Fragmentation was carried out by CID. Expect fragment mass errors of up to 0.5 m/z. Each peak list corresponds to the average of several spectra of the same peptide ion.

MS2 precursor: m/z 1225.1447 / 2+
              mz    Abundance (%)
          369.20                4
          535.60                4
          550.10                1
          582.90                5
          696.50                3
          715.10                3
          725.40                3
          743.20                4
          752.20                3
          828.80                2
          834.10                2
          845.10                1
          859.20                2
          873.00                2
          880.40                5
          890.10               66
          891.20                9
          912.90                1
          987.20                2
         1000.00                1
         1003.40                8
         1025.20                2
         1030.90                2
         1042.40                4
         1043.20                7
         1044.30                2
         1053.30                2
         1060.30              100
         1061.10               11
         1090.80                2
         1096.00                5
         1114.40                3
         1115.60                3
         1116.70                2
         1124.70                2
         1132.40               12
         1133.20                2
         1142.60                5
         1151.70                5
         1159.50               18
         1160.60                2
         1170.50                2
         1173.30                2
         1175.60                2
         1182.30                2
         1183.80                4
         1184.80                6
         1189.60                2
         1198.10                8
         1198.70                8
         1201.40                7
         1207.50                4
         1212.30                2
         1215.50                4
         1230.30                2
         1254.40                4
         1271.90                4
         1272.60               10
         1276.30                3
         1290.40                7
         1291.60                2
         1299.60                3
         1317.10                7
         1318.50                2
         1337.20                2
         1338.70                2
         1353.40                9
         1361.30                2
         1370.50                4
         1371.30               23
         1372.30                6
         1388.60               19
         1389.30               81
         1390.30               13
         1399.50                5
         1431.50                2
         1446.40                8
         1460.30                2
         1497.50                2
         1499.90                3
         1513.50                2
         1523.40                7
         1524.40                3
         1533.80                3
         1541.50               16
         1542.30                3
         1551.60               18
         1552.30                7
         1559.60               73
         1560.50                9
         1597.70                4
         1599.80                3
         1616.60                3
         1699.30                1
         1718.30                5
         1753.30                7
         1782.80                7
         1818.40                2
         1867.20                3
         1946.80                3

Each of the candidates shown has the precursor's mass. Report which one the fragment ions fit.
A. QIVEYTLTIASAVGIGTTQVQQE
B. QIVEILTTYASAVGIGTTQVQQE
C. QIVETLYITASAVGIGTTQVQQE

Option B: QIVEILTTYASAVGIGTTQVQQE. Totals of matched b and y ions: 15 for A, 18 for B and 15 for C.

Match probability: 99%
Labelled peaks: 1060.30 y10+, 1389.30 b13+, 1559.60 b15+, 890.10 y8+, 1371.30 y14-NH3+ or b13-H2O+, 1388.60 y14+, 1159.50 y11+, 1551.60 y15+, 1541.50 b15-H2O+, 1390.30 b13+ 13C, 1132.40 b10+, 1272.60 b12-H2O+, 891.20 y8+ 13C, 1560.50 b15+ 13C, 1003.40 y9+, 1446.40 b14+, 1290.40 b12+, 1201.40 b11-H2O+, 880.40 b8-H2O+, 1042.40 y10-H2O+, 1370.50 y14-H2O+, 1114.40 b10-H2O+, 1542.30 b15-H2O+ 13C, 1946.80 b19+, 715.10 y6-NH3+, 1616.60 b16+, 1115.60 b10-H2O+ 13C, 1160.60 y11+ 13C, 1291.60 b12+ 13C